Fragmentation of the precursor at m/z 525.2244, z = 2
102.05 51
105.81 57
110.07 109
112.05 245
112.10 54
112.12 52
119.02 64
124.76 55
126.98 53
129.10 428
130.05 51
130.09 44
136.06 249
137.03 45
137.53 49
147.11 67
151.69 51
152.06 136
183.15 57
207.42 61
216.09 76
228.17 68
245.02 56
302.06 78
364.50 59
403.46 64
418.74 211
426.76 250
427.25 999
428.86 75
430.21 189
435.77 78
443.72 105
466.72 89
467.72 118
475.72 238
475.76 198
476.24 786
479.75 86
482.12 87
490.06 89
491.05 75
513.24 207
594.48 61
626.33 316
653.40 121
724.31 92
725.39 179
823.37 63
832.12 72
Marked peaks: nothing assigned
Suggested sequence: not identified

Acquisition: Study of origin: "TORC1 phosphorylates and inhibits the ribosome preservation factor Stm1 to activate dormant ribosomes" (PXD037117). The study's record names Saccharomyces cerevisiae and Homo sapiens. Recorded for this sample: extract: phosphopeptides (Fe(III)-IMAC enrichment). MS instrument: Orbitrap Fusion Lumos.